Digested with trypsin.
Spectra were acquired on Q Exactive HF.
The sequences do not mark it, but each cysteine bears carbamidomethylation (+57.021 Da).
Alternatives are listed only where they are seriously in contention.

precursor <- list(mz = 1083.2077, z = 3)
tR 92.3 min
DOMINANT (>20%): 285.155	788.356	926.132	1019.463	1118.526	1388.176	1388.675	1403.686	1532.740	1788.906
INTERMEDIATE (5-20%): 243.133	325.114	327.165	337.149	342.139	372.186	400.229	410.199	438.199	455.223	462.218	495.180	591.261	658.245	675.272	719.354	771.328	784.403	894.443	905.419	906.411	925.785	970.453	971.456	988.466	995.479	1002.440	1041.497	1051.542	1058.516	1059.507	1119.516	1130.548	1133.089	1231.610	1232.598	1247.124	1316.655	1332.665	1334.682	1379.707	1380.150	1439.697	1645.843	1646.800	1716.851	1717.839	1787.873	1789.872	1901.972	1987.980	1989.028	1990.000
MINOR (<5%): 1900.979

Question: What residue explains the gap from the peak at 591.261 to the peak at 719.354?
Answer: That is a gap of 128.093, so it matches lysine (K) (residue mass 128.095).

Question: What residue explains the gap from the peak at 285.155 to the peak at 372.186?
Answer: The two peaks differ by 87.031; this matches serine (S), residue mass 87.032.

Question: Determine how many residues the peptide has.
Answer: Length: 31 residues.

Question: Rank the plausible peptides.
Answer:
* GNLSTPGENNYISIAALEATLVNGEKEGEEK - 99%

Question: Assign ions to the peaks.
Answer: 462.22 is y4, 591.26 is y5, 719.35 is y6, 905.42 is y8, 1019.46 is y9, 1118.53 is y10, 1231.61 is y11, 1332.67 is y12, 1403.69 is y13, 1532.74 is y14, 1645.84 is y15, 1716.85 is y16, 1787.87 is y17, 894.44 is y17++, 1900.98 is y18, 1987.98 is y19, 1388.18 is y26++, 285.16 is b3, 372.19 is b4, 1002.44 is y9-NH3, 455.22 is b5-H2O, 675.27 is internal PGENNY, 1388.68 is y26++ isotope, 1901.97 is y18 isotope

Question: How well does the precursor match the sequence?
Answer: theoretical_mz=1083.2037; error=+3.7 ppm.